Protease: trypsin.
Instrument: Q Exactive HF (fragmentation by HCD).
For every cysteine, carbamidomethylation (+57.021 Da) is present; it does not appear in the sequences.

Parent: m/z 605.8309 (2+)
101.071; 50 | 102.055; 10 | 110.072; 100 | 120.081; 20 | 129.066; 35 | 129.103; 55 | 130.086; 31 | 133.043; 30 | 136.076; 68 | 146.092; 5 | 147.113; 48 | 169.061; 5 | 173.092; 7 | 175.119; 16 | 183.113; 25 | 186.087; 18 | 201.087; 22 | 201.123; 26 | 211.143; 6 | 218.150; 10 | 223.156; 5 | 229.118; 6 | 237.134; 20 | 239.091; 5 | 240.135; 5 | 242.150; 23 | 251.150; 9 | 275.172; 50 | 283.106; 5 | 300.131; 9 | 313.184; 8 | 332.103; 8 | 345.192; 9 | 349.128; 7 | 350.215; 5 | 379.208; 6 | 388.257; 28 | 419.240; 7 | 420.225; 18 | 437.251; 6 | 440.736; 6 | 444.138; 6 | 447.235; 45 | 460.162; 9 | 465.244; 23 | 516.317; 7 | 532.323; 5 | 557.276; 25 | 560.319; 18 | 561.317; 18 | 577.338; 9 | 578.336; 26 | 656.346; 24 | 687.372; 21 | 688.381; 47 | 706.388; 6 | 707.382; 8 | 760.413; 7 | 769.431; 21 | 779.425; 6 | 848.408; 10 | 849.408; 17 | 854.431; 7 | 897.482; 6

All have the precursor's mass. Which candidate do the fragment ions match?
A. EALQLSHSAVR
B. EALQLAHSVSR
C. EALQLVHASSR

C, sequence EALQLVHASSR. Number of matched b and y ions: 5 for A, 5 for B and 7 for C.

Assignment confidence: 99%
Fragment annotation: imm. H (110.072); imm. Q (101.071); y5 (557.276); y6 (656.346); b2 (201.087); y7 (769.431); y4 (420.225); y1 (175.119); a1 (102.055); int ALQ (313.184); a2 (173.092); y8-NH3++ (440.736); y8 (897.482)